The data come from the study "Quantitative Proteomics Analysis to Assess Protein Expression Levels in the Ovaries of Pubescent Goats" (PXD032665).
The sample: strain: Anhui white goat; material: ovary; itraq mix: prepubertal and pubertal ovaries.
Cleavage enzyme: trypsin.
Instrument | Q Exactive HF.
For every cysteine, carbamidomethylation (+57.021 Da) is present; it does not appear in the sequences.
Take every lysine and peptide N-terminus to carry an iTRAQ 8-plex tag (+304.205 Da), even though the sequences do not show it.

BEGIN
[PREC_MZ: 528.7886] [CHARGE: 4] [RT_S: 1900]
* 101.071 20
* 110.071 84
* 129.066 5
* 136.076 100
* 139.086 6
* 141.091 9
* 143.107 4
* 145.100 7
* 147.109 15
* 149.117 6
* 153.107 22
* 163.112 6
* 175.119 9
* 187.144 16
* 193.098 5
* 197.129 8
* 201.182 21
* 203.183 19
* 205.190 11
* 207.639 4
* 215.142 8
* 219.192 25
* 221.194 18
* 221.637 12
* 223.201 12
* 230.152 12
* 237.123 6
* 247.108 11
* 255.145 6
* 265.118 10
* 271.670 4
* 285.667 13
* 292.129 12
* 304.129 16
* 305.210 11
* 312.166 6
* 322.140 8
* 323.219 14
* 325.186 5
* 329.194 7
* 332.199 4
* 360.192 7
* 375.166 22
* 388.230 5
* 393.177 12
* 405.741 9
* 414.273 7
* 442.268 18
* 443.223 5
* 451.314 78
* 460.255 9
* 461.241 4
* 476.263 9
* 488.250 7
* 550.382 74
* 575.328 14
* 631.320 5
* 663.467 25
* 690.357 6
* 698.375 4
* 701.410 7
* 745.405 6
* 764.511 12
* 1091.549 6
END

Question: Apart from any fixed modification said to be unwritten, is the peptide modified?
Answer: No, none to report.

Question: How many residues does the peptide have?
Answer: The peptide is 13 residues long.

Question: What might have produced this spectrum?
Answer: HQFGTDKDVFGPR
Confidence: almost certain
Also possible: n/a

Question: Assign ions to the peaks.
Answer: [(175.119, "y1"), (329.194, "y3"), (476.263, "y4"), (575.328, "y5"), (690.357, "y6"), (698.375, "y10 2+"), (442.268, "b1"), (221.637, "b1 2+"), (285.667, "b2 2+"), (255.145, "y2-NH3"), (312.166, "y3-NH3"), (414.273, "a1"), (101.071, "Imm-Q"), (110.071, "Imm-H"), (305.210, "whole tag")]

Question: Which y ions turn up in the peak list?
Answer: y1, y3, y4, y5, y6 and y10.

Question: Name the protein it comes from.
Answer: SR-related CTD associated factor 4 (SCAF4, A0A452DWW9), residues 75 to 87; number of other genes with the same peptide: 2.

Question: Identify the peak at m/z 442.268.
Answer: m/z 442.268 is labelled b1, which refers to the first residue (H), charge 1+.